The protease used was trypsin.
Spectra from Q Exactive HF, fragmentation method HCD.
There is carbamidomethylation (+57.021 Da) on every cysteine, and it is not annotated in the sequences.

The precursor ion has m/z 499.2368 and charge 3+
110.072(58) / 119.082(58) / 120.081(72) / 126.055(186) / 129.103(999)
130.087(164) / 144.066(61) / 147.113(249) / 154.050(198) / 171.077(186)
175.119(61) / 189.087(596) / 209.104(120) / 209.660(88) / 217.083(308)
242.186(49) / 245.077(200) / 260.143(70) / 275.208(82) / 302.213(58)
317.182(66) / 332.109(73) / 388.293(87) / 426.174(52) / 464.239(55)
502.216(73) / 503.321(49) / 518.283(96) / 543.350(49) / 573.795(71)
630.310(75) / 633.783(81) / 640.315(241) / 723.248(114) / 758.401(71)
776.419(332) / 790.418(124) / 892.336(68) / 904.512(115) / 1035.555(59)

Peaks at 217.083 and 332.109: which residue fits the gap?
The distance between the peaks is 115.026, which fits the residue mass of aspartate (D), 115.027.

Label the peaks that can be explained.
147.11 -> y1 +K | 275.21 -> y2 +K | 388.29 -> y3 +L | 503.32 -> y4 +D | 776.42 -> y7 +GSE | 904.51 -> y8 +K | 1035.56 -> y9 +M | 518.28 -> y9^2+ | 640.32 -> y11^2+ +DE | 217.08 -> b2 +SE | 332.11 -> b3 +D | 129.10 -> y1-18 | 130.09 -> y1-17 | 758.40 -> y7-18 | 573.80 -> y10-18^2+ | 189.09 -> a2 | 242.19 -> int. LK | 245.08 -> int. ED | 260.14 -> int. MK

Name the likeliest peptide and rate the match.
* SEDEMKGSEDLKK (secure, 99%)

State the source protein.
Myoglobin (MB, A0A452RQT8, Ursus americanus), residues 46 to 58; the same sequence is also encoded elsewhere (other genes: 1).